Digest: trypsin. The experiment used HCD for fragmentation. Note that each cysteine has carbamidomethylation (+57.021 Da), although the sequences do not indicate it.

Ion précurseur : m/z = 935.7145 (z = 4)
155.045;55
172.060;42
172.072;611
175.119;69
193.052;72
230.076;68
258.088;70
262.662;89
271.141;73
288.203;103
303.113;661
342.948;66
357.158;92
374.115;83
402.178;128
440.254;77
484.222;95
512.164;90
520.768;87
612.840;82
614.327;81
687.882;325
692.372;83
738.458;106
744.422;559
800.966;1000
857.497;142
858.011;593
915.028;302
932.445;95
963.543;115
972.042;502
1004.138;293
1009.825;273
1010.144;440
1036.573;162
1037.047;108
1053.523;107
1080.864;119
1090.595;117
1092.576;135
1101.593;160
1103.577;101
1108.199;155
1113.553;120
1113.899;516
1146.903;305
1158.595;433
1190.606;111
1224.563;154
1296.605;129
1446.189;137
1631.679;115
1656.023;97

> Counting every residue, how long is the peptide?
34 residues long.

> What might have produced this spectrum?
GNMVVLVHDSGDAEDEENDILLNGLSHQSHLILR - 0.99

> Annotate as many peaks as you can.
y_14++ 800.966, b_3 303.113, b_2 172.072, y_13++ 744.422, y_17++ 972.042, y_20++ 1158.595, y_12++ 687.882, y_16++ 915.028, y_27+++ 1009.825, y_18++ 1036.573, b_12 1224.563, y_15++ 857.497, y_19-NH3++ 1092.576, b_4 402.178, y_30+++ 1113.553, y_9 1090.595, y_17-NH3++ 963.543, y_6 738.458, y_2 288.203, b_5-NH3 484.222, b_6 614.327, y_1 175.119, internal ND 230.076, b_2-NH3 155.045

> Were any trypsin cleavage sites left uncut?
No missed cleavages.

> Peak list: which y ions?
y1, y2, y6, y9, y12, y13, y14, y15, y16, y17, y18, y20, y27 and y30.

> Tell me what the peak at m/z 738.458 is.
The peak at m/z 738.458 is the ion y_6, which here means the last 6 residues (SHLILR), charge 1+.